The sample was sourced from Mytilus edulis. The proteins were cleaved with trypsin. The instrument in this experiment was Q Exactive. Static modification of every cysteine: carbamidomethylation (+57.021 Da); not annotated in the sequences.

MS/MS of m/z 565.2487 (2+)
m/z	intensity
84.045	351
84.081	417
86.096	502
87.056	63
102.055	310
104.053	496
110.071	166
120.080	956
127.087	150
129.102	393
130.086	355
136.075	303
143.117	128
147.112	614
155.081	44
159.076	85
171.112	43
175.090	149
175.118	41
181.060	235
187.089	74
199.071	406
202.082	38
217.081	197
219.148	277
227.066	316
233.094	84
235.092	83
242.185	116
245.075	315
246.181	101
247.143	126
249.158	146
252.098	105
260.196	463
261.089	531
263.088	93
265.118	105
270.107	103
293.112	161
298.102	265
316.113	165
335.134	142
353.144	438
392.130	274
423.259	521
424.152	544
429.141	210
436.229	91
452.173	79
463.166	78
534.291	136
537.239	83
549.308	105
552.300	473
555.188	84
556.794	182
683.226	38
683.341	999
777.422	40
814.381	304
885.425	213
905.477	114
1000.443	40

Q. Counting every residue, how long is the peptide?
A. A total of 9 residues.

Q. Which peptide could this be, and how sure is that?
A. EDAMMEYLK, 99%

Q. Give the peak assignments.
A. 84.045 [immonium E-H2O] | 84.081 [immonium K-NH3] | 86.096 [immonium L/I] | 102.055 [a(1)] | 104.053 [immonium M] | 129.102 [y(1)-H2O] | 130.086 [y(1)-NH3] | 136.075 [immonium Y] | 147.112 [y(1)] | 217.081 [a(2)] | 227.066 [b(2)-H2O] | 233.094 [internal-ME-CO] | 235.092 [internal-MM-CO] | 242.185 [y(2)-H2O] | 245.075 [b(2)] | 260.196 [y(2)] | 261.089 [internal-ME] | 263.088 [internal-MM] | 265.118 [internal-EY-CO] | 293.112 [internal-EY] | 298.102 [b(3)-H2O] | 316.113 [b(3)] | 392.130 [internal-MME] | 423.259 [y(3)] | 424.152 [internal-MEY] | 429.141 [b(4)-H2O] | 463.166 [internal-AMME] | 534.291 [y(4)-H2O] | 537.239 [internal-MEYL] | 552.300 [y(4)] | 555.188 [internal-MMEY] | 683.341 [y(5)] | 814.381 [y(6)] | 885.425 [y(7)] | 1000.443 [y(8)]